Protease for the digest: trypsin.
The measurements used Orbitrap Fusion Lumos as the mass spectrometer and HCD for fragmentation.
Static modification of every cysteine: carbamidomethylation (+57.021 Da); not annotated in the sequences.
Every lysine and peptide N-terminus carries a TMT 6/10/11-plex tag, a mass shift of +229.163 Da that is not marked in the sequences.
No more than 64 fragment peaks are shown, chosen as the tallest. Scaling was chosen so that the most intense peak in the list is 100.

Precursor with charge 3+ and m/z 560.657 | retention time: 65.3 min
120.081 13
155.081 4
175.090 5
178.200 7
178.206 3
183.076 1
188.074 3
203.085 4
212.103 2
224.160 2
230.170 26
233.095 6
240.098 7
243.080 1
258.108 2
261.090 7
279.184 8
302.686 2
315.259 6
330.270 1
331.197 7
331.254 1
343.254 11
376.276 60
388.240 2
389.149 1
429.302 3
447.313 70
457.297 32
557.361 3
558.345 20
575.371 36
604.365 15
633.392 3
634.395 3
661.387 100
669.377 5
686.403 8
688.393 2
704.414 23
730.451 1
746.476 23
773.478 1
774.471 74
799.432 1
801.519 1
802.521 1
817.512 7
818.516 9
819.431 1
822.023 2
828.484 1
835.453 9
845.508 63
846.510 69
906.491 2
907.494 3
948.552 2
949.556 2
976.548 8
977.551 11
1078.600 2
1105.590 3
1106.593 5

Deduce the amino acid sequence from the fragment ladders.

A precursor at m/z 560.657 with charge 3+ means a neutral mass of 1678.949 Da.

y ions in order from the C-terminus, measured from water plus a proton (19.018):
y1 376.276: +357.258 = K(+229.16)
y2 447.313: +71.037 = A
y3 575.371: +128.058 = Q
y4 704.414: +129.043 = E
y5 835.453: +131.039 = M
y6 906.491: +71.038 = A
The whole peptide (MH+) lies 773.47 above the last y ion, matching a stretch that the mass alone does not identify

The b-ion series, read from the N-terminus, with a start of 1.007 (one proton):
b1 343.254: +342.247 = L/I with the terminal +229.16
b2 457.297: +114.043 = N
b3 604.365: +147.068 = F
b4 661.387: +57.022 = G
b5 774.471: +113.084 = L/I
b6 845.508: +71.037 = A
b7 976.548: +131.040 = M
b8 1105.590: +129.042 = E
Between the last b ion and the whole peptide (MH+ - H2O): 556.36 = a stretch that the mass alone does not identify

It matches LNFGLAMEQAK, which is 1678.948 Da by calculation. The mass differences alone cannot distinguish L from I.

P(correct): 99%
Identified fragments: 661.387 b4 | 774.471 b5 | 447.313 y2 | 845.508 b6 | 376.276 y1 | 575.371 y3 | 457.297 b2 | 230.170 cleaved tag | 746.476 a5 | 704.414 y4 | 558.345 y3-17 | 604.365 b3 | 120.081 F immonium | 343.254 b1 | 835.453 y5 | 686.403 y4-18 | 976.548 b7 | 817.512 a6 | 240.098 int. EQ-18 | 261.090 int. ME | 233.095 int. ME-28 | 315.259 a1 | 175.090 int. AM-28 | 203.085 int. AM | 557.361 y3-18 | 1105.590 b8 | 633.392 a4 | 429.302 a2 | 906.491 y6 | 949.556 a7 iso1 | 258.108 int. EQ | 948.552 a7 | 224.160 y2^2+ | 389.149 int. MEQ | 243.080 int. ME-18 | 828.484 b6-17